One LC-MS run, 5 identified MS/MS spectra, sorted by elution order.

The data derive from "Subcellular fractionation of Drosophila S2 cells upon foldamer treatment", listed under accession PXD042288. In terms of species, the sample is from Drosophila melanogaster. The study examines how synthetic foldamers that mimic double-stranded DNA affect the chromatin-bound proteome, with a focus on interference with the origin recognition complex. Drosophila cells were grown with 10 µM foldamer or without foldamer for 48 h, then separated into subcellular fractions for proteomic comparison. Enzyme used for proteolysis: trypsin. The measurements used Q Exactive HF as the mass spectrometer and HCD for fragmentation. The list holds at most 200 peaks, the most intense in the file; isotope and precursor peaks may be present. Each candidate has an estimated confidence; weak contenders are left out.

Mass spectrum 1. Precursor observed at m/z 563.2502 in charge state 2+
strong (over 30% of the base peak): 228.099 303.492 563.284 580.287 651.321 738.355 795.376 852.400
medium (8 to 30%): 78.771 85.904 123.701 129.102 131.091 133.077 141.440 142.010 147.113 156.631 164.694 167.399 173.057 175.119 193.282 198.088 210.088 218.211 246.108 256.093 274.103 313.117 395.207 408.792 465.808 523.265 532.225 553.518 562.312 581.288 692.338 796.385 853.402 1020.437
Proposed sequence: DGTGGSAGGAGYR (99%)
Precursor error: +1.1 ppm; Matched intensity: 60%
Explained peaks: 173.057 = b2; 175.119 = y1; 246.108 = a3; 256.093 = b3-H2O; 274.103 = b3; 313.117 = b4-H2O; 395.207 = y3; 523.265 = y5; 580.287 = y6; 581.288 = y6 M+1; 651.321 = y7; 738.355 = y8; 795.376 = y9; 796.385 = y9 M+1; 852.400 = y10; 853.402 = y10 M+1

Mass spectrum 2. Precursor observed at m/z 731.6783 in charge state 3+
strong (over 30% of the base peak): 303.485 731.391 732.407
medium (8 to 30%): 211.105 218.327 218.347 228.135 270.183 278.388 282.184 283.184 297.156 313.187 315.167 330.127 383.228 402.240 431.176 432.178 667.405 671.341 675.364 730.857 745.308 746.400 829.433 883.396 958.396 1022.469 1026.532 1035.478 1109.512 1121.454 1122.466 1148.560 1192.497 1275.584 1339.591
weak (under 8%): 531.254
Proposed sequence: LNSLGPNASTESEM(+15.99)ASYLHR (90%)
Precursor error: -1.7 ppm; Matched intensity: 22%
Explained peaks: 211.105 = b2-NH3; 228.135 = b2; 297.156 = b3-H2O; 315.167 = b3; 675.364 = y5; 746.400 = y6; 829.433 = y7-CH4SO; 883.396 = y16²⁺; 1022.469 = y8; 1109.512 = y9; 1339.591 = y11

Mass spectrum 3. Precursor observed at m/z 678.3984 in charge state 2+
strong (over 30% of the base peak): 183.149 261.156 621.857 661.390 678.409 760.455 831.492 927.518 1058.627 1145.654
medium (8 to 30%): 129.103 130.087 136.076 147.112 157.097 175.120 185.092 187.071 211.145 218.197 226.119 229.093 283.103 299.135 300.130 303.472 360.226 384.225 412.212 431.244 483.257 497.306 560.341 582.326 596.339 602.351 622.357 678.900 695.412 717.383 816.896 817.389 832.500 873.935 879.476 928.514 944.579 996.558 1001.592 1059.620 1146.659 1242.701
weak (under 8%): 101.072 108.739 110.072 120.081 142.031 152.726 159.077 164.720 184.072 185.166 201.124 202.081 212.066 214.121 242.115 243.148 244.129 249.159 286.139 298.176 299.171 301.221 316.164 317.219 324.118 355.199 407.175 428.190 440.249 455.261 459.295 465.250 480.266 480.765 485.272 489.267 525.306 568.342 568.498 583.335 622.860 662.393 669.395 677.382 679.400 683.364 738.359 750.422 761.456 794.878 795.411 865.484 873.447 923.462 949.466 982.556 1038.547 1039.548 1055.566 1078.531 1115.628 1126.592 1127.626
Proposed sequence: LPSGGLAVTTVVNK (99%)
Precursor error: +0.2 ppm; Matched intensity: 58%
Explained peaks: 129.103 = y1-H2O; 130.087 = y1-NH3; 147.112 = y1; 157.097 = PS-CO internal; 183.149 = a2; 184.072 = SGG-H2O internal; 185.092 = PS internal; 201.124 = VT internal; 202.081 = SGG internal; 211.145 = b2; 242.115 = PSG internal; 243.148 = y2-H2O; 244.129 = y2-NH3; 261.156 = y2; 298.176 = b3; 299.135 = PSGG internal; 299.171 = GGLA internal; 355.199 = b4; 360.226 = y3; 384.225 = a5; 412.212 = b5; 459.295 = y4; 483.257 = PSGGLA internal; 497.306 = a6; 525.306 = b6; 560.341 = y5; 568.342 = a7; 596.339 = b7; 621.857 = y13²⁺; 622.357 = y13²⁺ M+1; 622.860 = y13²⁺ M+2; 661.390 = y6; 662.393 = y6 M+1; 669.395 = parent-H2O²⁺; 695.412 = b8; 760.455 = y7; 761.456 = y7 M+1; 831.492 = y8; 832.500 = y8 M+1; 944.579 = y9; 996.558 = b11; 1001.592 = y10; 1058.627 = y11; 1127.626 = y12-H2O; 1145.654 = y12; 1146.659 = y12 M+1; 1242.701 = y13
Apparently also in the isolation window: NNAQPLDLGDGLK, 2+, precursor 677.85. Ions: 229.093 = b2; 300.130 = b3; 317.219 = y3; 428.190 = b4; 489.267 = y5; 602.351 = y6; 717.383 = y7; 923.462 = b9; 927.518 = y9

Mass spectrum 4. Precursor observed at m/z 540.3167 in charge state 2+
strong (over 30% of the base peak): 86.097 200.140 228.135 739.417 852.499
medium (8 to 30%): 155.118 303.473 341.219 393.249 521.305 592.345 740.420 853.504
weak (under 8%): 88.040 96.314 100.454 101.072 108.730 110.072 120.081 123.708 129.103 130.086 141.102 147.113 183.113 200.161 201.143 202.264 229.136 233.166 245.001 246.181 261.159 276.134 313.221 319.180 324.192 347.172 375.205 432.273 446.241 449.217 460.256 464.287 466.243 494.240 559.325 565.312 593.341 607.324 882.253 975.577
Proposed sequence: NILFAGAFVK (99%)
Precursor error: +1.2 ppm; Matched intensity: 77%
Explained peaks: 86.097 = Imm-L/I; 120.081 = Imm-F; 129.103 = y1-H2O; 130.086 = y1-NH3; 147.113 = y1; 200.140 = a2; 201.143 = a2 M+1; 228.135 = b2; 229.136 = b2 M+1; 246.181 = y2; 261.159 = y5²⁺; 276.134 = FAG internal; 313.221 = a3; 324.192 = b3-NH3; 341.219 = b3; 347.172 = FAGA internal; 375.205 = GAFV internal; 393.249 = y3; 464.287 = y4; 521.305 = y5; 559.325 = b5; 592.345 = y6; 739.417 = y7; 740.420 = y7 M+1; 852.499 = y8; 853.504 = y8 M+1

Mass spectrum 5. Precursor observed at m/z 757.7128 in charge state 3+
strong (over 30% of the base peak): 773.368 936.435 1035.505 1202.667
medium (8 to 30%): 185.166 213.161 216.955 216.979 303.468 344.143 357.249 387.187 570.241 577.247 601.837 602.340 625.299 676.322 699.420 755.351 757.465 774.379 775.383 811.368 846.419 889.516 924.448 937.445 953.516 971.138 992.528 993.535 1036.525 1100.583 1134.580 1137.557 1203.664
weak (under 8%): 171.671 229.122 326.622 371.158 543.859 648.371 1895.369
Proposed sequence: LFSNYGEIVNVVYPVDEEGK (90%)
Precursor error: +2.6 ppm; Matched intensity: 47%
Explained peaks: 185.166 = IV-CO internal; 213.161 = IV internal; 387.187 = y7²⁺; 570.241 = PVDEE internal; 577.247 = y5; 625.299 = b5; 676.322 = y6; 755.351 = y7-H2O; 773.368 = y7; 811.368 = b7; 924.448 = b8; 936.435 = y8; 937.445 = y8 M+1; 1035.505 = y9; 1134.580 = y10; 1137.557 = b10